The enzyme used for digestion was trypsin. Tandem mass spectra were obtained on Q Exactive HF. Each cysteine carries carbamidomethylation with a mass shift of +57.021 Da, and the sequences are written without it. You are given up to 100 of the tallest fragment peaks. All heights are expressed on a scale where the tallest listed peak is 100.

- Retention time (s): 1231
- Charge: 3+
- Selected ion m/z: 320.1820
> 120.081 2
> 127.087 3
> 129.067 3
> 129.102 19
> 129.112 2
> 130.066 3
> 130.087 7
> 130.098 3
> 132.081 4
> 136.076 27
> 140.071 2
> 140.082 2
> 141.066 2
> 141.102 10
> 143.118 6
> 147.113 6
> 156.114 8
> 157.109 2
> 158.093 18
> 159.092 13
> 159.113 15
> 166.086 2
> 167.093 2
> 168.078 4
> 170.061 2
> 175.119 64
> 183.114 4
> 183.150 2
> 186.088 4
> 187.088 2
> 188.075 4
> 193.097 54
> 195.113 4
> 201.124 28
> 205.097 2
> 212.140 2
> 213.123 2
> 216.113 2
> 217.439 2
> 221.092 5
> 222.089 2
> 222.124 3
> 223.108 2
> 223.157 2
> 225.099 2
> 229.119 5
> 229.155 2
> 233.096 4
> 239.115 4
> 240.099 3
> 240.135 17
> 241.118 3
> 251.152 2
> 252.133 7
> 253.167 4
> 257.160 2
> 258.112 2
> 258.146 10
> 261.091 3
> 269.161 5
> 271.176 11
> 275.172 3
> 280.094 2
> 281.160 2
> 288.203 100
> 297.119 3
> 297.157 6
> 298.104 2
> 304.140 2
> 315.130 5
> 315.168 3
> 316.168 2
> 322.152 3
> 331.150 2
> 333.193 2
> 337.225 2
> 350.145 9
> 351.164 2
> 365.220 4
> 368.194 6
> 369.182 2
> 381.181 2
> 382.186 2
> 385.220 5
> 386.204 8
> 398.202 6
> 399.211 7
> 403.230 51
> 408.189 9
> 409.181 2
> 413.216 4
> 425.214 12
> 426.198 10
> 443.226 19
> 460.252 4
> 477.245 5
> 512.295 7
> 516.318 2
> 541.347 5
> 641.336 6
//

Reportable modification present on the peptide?
No modification to report.

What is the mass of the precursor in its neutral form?
(m/z − 1.00728) × 3 = 957.524 Da.

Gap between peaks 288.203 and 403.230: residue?
That is a gap of 115.027, so it matches aspartate (D) (residue mass 115.027).

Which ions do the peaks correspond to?
129.112: imm(R), 157.109: y1-H2O, 158.093: y1-NH3, 175.119: y1, 186.088: int(QG), 201.124: int(ID-CO), 229.119: int(ID), 240.135: b2-H2O, 241.118: b2-NH3, 258.146: b2, 271.176: y2-NH3, 288.203: y2, 297.119: int(EQG-H2O), 315.130: int(EQG), 368.194: b3-H2O, 385.220: y3-H2O, 386.204: b3, 403.230: y3, 425.214: b4-H2O, 426.198: b4-NH3, 443.226: b4, 516.318: y4

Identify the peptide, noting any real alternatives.
KEQGIDLR
Conf.: near certain, 99%
Alternative assignments: none in contention

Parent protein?
Chaperone protein DnaK (dnaK, B4F2V5, Proteus mirabilis), residues 246 to 253.

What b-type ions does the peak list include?
b2, b3 and b4.